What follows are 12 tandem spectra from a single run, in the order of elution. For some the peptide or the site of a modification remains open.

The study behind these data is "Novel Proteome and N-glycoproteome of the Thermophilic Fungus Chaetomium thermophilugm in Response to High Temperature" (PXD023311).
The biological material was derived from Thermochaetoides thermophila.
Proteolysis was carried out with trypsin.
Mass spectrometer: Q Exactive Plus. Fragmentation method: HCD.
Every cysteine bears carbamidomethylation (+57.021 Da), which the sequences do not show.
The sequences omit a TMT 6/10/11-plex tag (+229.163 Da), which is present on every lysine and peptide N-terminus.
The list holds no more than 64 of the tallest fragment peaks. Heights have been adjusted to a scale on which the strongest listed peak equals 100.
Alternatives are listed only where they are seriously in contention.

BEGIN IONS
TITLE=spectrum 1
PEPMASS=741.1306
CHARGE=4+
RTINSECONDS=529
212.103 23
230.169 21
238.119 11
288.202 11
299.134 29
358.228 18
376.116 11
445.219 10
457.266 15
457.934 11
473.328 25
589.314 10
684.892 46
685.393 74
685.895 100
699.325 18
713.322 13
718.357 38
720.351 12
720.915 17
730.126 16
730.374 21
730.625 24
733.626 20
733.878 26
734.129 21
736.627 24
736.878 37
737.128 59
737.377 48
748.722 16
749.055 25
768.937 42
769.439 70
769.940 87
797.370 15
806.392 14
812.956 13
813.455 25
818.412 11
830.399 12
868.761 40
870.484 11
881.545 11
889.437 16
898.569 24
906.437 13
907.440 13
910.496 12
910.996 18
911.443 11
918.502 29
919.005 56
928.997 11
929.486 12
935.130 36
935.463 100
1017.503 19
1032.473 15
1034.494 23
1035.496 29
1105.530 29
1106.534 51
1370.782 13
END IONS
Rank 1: unknown

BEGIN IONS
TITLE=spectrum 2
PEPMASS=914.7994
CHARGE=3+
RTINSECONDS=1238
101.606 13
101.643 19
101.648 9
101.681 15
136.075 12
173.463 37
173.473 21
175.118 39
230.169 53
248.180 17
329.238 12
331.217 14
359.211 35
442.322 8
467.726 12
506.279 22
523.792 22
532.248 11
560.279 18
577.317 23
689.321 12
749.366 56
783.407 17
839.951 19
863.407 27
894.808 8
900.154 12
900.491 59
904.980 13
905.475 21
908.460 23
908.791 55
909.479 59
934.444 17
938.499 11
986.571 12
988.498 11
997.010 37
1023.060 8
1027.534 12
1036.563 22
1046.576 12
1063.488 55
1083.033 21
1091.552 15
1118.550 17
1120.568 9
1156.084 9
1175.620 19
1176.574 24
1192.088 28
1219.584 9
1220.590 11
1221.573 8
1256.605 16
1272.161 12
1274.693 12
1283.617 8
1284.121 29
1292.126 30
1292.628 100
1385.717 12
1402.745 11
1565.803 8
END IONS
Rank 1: EFAGDNAELYQVEKEQQER at M+1
ID confidence: very high
Formula: C113[13C]8H187N29[15N]2O41; Backbone bonds with an ion: 15 of 18; Stretches of unproven order: G4-D5, Q16-E18
What each peak is:
y1 +R: 175.118
y4 +QQE: 560.279
y5 +E: 689.321
y6 +K: 1046.576
y6²⁺: 523.792
y7 +E: 1175.620
y8 +V: 1274.693
y9 +Q: 1402.745
y10 +Y: 1565.803
y10²⁺: 783.407
y11²⁺ +L: 839.951
y14²⁺ +NAE: 997.010
y16²⁺ +GD: 1083.033
y17²⁺ +A: 1118.550
y18²⁺ +F: 1192.088
b1 +E: 359.211
b2 +F: 506.279
b3 +A: 577.317
b5 +GD: 749.366
b6 +N: 863.407
b7 +A: 934.444
b8 +E: 1063.488
b9 +L: 1176.574
b15²⁺: 1091.552
y9-NH3: 1385.717
y14-NH3²⁺: 988.498
a1: 331.217
precursor-H2O³⁺: 908.460
precursor-NH3³⁺: 908.791
imm(Y): 136.075
intact tag: 230.169

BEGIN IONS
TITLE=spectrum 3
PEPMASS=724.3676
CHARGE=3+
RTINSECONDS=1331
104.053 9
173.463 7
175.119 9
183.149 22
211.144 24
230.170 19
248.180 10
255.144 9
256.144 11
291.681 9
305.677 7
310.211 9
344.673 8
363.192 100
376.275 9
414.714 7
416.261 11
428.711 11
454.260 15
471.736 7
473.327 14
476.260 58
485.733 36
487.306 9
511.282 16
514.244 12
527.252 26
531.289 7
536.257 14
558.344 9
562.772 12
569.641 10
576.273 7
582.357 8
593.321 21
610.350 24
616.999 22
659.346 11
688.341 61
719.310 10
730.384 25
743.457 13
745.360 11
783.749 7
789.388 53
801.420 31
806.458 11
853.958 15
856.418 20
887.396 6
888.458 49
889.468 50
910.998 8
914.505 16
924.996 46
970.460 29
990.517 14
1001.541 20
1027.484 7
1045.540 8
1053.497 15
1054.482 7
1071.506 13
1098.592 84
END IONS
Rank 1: SHGVDMNTPLVTPDGFPR at M+2
ID confidence: very high
Formula: C92[13C]4H150N25[15N]O29S; Backbone bonds with an ion: 13 of 17; Stretches of unproven order: S1-H2, P13-D14, G15-P17
What each peak is:
y1 +R: 175.119
y4 +GFP: 476.260
y6 +PD: 688.341
y6²⁺: 344.673
y7 +T: 789.388
y8 +V: 888.458
y9 +L: 1001.541
y10 +P: 1098.592
b2 +SH: 454.260
b3 +G: 511.282
b3²⁺: 256.144
b4 +V: 610.350
b4²⁺: 305.677
b5²⁺ +D: 363.192
b6 +M: 856.418
b6²⁺: 428.711
b7 +N: 970.460
b7²⁺: 485.733
b8 +T: 1071.506
b8²⁺: 536.257
y2-NH3: 255.144
b8-H2O: 1053.497
b8-NH3: 1054.482
b8-H2O²⁺: 527.252
b9-NH3²⁺: 576.273
a4: 582.357
int PL-CO: 183.149
int PL: 211.144
int PLV: 310.211
imm(M): 104.053
intact tag: 230.170
y8+i: 889.468

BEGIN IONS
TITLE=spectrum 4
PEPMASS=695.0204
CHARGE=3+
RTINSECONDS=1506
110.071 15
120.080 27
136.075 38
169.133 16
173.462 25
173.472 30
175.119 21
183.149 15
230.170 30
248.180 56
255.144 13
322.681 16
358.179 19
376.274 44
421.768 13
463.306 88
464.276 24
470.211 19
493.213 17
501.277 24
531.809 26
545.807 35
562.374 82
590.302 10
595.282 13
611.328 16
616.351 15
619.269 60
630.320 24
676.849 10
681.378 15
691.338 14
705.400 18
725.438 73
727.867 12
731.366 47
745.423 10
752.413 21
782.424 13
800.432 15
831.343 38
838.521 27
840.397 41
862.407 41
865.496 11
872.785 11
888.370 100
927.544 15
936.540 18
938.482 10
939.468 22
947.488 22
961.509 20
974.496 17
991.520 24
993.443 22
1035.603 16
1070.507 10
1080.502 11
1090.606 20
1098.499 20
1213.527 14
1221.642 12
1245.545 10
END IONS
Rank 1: DCNPN(+0.98)GPLM(+15.99)LYVSK
ID confidence: very high
Formula: C85[13C]8H149N19[15N]2O28S2; Backbone bonds with an ion: 9 of 13; Stretches of unproven order: D1-N3, P4-N5, P7-L8
What each peak is:
y1 +K: 376.274
y2 +S: 463.306
y3 +V: 562.374
y4 +Y: 725.438
y5 +L: 838.521
b3 +DCN: 619.269
b5 +PN(+0.98): 831.343
b6 +G: 888.370
b8 +PL: 1098.499
b9 +M(+15.99): 1245.545
b8-H2O: 1080.502
a8: 1070.507
int PLM(+15.99): 358.179
imm(Y): 136.075
intact tag: 230.170

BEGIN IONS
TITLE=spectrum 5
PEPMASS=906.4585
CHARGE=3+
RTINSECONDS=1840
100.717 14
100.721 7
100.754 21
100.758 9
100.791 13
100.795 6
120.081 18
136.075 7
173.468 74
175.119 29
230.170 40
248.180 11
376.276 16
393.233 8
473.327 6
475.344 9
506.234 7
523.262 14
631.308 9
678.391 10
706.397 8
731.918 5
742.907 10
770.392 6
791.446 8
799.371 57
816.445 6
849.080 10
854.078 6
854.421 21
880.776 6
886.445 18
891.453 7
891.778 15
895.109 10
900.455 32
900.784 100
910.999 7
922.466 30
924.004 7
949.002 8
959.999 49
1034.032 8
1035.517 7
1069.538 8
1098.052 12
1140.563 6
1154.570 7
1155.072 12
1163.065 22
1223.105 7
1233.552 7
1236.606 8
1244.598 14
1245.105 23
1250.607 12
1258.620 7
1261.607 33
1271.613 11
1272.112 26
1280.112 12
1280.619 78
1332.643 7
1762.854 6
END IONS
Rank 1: YGGLLNKEEFTADFENYAR with a sodium ion in place of a proton (+21.982 Da); the site is not settled
ID confidence: high
What each peak is:
y1 +R: 175.119
y4 +NYA: 523.262
y6 +FE: 799.371
y10: 1233.552
y18²⁺: 1163.065
b1 +Y: 393.233
b8²⁺: 678.391
b9²⁺ +E: 742.907
b10²⁺ +F: 816.445
b13²⁺ +TAD: 959.999
b15²⁺ +FE: 1098.052
b16²⁺ +N: 1155.072
b17²⁺ +Y: 1236.606
y4-NH3: 506.234
precursor-H2O³⁺: 900.455
precursor-NH3³⁺: 900.784
imm(F): 120.081
imm(Y): 136.075
intact tag: 230.170

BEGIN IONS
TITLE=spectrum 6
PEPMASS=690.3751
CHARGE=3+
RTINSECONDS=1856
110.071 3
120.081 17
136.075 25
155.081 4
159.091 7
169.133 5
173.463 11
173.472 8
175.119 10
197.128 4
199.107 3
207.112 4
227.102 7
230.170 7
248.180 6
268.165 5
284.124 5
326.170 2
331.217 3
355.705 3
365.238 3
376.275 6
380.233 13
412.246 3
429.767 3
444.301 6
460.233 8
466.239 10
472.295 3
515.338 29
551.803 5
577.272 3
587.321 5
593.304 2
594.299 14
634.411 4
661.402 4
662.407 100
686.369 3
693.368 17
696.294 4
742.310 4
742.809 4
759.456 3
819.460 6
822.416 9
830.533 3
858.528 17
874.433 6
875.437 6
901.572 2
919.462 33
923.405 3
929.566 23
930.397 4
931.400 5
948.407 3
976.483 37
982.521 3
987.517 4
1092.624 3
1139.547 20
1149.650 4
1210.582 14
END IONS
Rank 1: TLAFPVAYGPEVQGFSR at M+1
ID confidence: very high
Formula: C94[13C]4H147N22[15N]O26; Backbone bonds with an ion: 14 of 16; Stretches of unproven order: G14-S16
What each peak is:
y1 +R: 175.119
y4 +GFS: 466.239
y5 +Q: 594.299
y6 +V: 693.368
y7 +E: 822.416
y8 +P: 919.462
y8²⁺: 460.233
y9 +G: 976.483
y10 +Y: 1139.547
y11 +A: 1210.582
b1 +T: 331.217
b2 +L: 444.301
b3 +A: 515.338
b4 +F: 662.407
b5 +P: 759.456
b6 +V: 858.528
b7 +A: 929.566
b8 +Y: 1092.624
b9 +G: 1149.650
y5-NH3: 577.272
a4: 634.411
a6: 830.533
a7: 901.572
int GP: 155.081
int PV-CO: 169.133
int PV: 197.128
int PE-CO: 199.107
int PE: 227.102
int PVA: 268.165
int GPE: 284.124
int PEV: 326.170
imm(F): 120.081
imm(Y): 136.075
intact tag: 230.170

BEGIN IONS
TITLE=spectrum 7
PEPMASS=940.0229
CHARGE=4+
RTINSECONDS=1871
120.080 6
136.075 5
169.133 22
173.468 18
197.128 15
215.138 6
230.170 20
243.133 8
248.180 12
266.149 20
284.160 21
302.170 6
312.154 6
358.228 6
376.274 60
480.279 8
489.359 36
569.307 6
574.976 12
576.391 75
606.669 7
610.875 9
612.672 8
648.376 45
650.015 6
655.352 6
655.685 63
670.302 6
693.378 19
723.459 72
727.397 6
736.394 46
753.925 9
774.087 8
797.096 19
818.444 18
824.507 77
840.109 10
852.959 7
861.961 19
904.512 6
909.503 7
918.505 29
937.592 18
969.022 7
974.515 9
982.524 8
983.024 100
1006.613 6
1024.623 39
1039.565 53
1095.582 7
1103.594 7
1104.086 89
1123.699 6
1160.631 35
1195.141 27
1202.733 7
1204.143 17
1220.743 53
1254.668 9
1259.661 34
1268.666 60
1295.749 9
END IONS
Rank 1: QHTNVEKPNESIEIELSEPVSLTFSLK at M+1
ID confidence: very high
Formula: C159[13C]12H278N37[15N]3O53; Backbone bonds with an ion: 20 of 26; Stretches of unproven order: H2-K7, P8-N9
What each peak is:
y1 +K: 376.274
y2 +L: 489.359
y3 +S: 576.391
y4 +F: 723.459
y5 +T: 824.507
y6 +L: 937.592
y7 +S: 1024.623
y8 +V: 1123.699
y9 +P: 1220.743
y9²⁺: 610.875
b1 +Q: 358.228
b7: 1295.749
b7²⁺: 648.376
b9²⁺ +PN: 753.925
b10²⁺ +E: 818.444
b11²⁺ +S: 861.961
b11³⁺: 574.976
b12²⁺ +I: 918.505
b12³⁺: 612.672
b13²⁺ +E: 983.024
b13³⁺: 655.685
b14²⁺ +I: 1039.565
b14³⁺: 693.378
b15²⁺ +E: 1104.086
b15³⁺: 736.394
b16²⁺ +L: 1160.631
b16³⁺: 774.087
b17²⁺ +S: 1204.143
b18²⁺ +E: 1268.666
y7-H2O: 1006.613
y9-H2O: 1202.733
b11-H2O²⁺: 852.959
b12-H2O²⁺: 909.503
b13-NH3²⁺: 974.515
b15-NH3²⁺: 1095.582
b17-H2O²⁺: 1195.141
b18-H2O²⁺: 1259.661
int PV-CO: 169.133
int PV: 197.128
int LT: 215.138
int IE: 243.133
int PVS-H2O: 266.149
int PVS: 284.160
int SLT: 302.170
int PNESIE: 670.302
imm(F): 120.080
intact tag: 230.170

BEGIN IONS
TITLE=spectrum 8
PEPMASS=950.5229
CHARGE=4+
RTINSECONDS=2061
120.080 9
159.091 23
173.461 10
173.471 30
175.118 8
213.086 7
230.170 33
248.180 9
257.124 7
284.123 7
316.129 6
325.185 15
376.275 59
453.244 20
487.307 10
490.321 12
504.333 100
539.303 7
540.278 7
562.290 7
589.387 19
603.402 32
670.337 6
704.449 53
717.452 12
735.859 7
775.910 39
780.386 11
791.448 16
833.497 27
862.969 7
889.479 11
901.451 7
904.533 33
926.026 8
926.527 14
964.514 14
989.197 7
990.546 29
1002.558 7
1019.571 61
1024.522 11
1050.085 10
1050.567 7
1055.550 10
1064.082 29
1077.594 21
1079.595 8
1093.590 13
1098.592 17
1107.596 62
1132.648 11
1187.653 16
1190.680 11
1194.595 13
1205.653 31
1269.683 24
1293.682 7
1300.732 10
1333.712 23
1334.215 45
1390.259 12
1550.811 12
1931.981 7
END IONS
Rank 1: FLVQSCIITSDKEFSPVQQIWETVQK at M+1
ID confidence: very high
Formula: C165[13C]12H280N37[15N]3O49S; Backbone bonds with an ion: 19 of 25; Stretches of unproven order: F1-L2, S5-C6, T9-K12, P16-V17
What each peak is:
y1 +K: 376.275
y2 +Q: 504.333
y3 +V: 603.402
y4 +T: 704.449
y5 +E: 833.497
y6 +W: 1019.571
y7 +I: 1132.648
b2 +FL: 490.321
b3 +V: 589.387
b4 +Q: 717.452
b6 +SC: 964.514
b7 +I: 1077.594
b8 +I: 1190.680
b12²⁺: 926.026
b13²⁺ +E: 990.546
b14²⁺ +F: 1064.082
b15²⁺ +S: 1107.596
b17²⁺ +PV: 1205.653
b18²⁺ +Q: 1269.683
b19²⁺ +Q: 1333.712
b20²⁺ +I: 1390.259
y2-NH3: 487.307
b15-H2O²⁺: 1098.592
int QQ: 257.124
int WE: 316.129
int PVQ: 325.185
int PVQQ: 453.244
imm(F): 120.080
imm(W): 159.091
intact tag: 230.170
b12²⁺+i: 926.527
b19²⁺+i: 1334.215

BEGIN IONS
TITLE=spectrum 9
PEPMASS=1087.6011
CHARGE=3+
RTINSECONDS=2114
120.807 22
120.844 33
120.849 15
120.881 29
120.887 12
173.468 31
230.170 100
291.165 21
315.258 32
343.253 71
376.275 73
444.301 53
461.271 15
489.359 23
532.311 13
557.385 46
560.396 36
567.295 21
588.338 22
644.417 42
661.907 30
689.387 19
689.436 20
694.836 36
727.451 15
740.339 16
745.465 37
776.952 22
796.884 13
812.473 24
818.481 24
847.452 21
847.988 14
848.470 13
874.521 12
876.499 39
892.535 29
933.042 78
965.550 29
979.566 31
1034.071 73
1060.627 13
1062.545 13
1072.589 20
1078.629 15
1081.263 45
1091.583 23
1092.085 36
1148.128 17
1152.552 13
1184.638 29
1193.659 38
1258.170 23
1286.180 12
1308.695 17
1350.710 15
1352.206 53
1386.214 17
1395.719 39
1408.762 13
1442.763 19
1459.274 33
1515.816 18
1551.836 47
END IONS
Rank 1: ITISTFSVDSDIGAATEKFEEAIK at M+1
ID confidence: very high
Formula: C138[13C]12H242N29[15N]3O47; Backbone bonds with an ion: 21 of 23; Stretches of unproven order: S10-D11, T16-E17
What each peak is:
y1 +K: 376.275
y2 +I: 489.359
y3 +A: 560.396
y4 +E: 689.436
y5 +E: 818.481
y6 +F: 965.550
y7²⁺ +K: 661.907
y9²⁺ +TE: 776.952
y10²⁺ +A: 812.473
y11²⁺ +A: 847.988
y12²⁺ +G: 876.499
y13²⁺ +I: 933.042
y15²⁺ +SD: 1034.071
y16²⁺ +D: 1091.583
y18²⁺ +SV: 1184.638
y19²⁺ +F: 1258.170
y20²⁺ +T: 1308.695
y21²⁺ +S: 1352.206
y22²⁺ +I: 1408.762
y23²⁺ +T: 1459.274
b1 +I: 343.253
b2 +T: 444.301
b3 +I: 557.385
b4 +S: 644.417
b5 +T: 745.465
b6 +F: 892.535
b7 +S: 979.566
b8 +V: 1078.629
b9 +D: 1193.659
b11 +SD: 1395.719
b18²⁺: 1148.128
b20²⁺ +FE: 1286.180
b21²⁺ +E: 1350.710
b22²⁺ +A: 1386.214
b23²⁺ +I: 1442.763
b5-H2O: 727.451
b6-H2O: 874.521
b8-H2O: 1060.627
a1: 315.258
precursor-H2O³⁺: 1081.263
intact tag: 230.170
y16²⁺+i: 1092.085

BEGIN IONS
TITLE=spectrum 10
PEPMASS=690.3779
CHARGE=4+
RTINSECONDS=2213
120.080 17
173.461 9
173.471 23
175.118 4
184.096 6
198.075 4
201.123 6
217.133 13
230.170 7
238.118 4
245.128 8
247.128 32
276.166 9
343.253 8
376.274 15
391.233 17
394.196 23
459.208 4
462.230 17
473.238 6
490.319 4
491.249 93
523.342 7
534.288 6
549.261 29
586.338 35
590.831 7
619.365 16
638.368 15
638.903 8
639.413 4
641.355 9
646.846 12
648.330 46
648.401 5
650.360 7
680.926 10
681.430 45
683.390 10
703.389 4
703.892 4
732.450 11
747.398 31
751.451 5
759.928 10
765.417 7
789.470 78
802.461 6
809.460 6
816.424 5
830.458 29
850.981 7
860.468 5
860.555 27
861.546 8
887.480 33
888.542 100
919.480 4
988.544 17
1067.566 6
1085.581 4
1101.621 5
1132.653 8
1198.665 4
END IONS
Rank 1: IQDPFGPTITVEEIGALVVSGETR at M+1
ID confidence: very high
Formula: C120[13C]4H202N29[15N]O40; Backbone bonds with an ion: 15 of 23; Stretches of unproven order: Q2-D3, P7-T8, T10-E13, G15-L17, G21-E22
What each peak is:
y1 +R: 175.118
y2 +T: 276.166
y4 +GE: 462.230
y5 +S: 549.261
y6 +V: 648.330
y7 +V: 747.398
y10 +GAL: 988.544
y11 +I: 1101.621
b1 +I: 343.253
b3 +QD: 586.338
b4 +P: 683.390
b5 +F: 830.458
b6 +G: 887.480
b8 +PT: 1085.581
b9 +I: 1198.665
b8-H2O: 1067.566
a5: 802.461
int TVEE: 459.208
imm(F): 120.080
intact tag: 230.170

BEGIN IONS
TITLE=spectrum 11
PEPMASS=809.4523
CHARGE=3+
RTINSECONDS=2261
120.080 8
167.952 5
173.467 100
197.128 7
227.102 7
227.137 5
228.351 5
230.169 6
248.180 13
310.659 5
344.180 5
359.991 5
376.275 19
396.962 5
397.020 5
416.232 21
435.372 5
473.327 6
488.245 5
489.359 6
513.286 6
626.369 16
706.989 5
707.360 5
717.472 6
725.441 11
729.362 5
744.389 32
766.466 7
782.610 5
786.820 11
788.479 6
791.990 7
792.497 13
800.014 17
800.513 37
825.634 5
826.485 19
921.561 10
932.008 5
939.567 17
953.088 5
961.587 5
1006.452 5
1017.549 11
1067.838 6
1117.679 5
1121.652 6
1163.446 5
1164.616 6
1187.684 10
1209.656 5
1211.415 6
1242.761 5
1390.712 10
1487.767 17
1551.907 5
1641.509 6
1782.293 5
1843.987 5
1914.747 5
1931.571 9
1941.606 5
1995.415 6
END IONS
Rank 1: ADPIVTLPPEFSALESLLQ(+0.98)R
ID confidence: moderate
What each peak is:
y9: 1017.549
y10 +F: 1164.616
y12 +PE: 1390.712
y13 +P: 1487.767
y13²⁺: 744.389
b2 +AD: 416.232
b3 +P: 513.286
b4 +I: 626.369
b5 +V: 725.441
b6 +T: 826.485
b7 +L: 939.567
b7-H2O: 921.561
imm(F): 120.080
intact tag: 230.169

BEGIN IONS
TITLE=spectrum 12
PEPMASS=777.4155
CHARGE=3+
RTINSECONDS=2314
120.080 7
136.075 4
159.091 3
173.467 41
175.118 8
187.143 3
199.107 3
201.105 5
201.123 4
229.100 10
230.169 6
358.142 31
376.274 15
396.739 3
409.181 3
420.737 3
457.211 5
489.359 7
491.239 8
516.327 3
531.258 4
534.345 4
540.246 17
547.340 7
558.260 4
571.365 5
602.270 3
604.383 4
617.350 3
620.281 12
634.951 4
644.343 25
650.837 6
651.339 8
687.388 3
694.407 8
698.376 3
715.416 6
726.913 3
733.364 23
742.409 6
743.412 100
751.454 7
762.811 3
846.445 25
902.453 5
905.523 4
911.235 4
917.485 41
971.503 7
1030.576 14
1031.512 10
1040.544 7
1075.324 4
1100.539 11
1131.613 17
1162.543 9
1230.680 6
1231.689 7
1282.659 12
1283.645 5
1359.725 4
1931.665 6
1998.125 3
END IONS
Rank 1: N(+0.98)GEIVPMEVTIALLENAMR
ID confidence: high
Formula: C98[13C]4H173N24[15N]O32S2; Backbone bonds with an ion: 13 of 18; Stretches of unproven order: N1-E3, P6-M7, N16-M18
What each peak is:
y1 +R: 175.118
y4 +NAM: 491.239
y5 +E: 620.281
y6 +L: 733.364
y7 +L: 846.445
y8 +A: 917.485
y9 +I: 1030.576
y10 +T: 1131.613
y11 +V: 1230.680
y12 +E: 1359.725
b3 +N(+0.98)GE: 531.258
b4 +I: 644.343
b5 +V: 743.412
b7 +PM: 971.503
b8 +E: 1100.539
y5-H2O: 602.270
b10-H2O: 1282.659
b10-NH3: 1283.645
a5: 715.416
int PM-CO: 201.105
int VT: 201.123
int PM: 229.100
int PME: 358.142
int VPME: 457.211
int PMEVT: 558.260
intact tag: 230.169
y11+i: 1231.689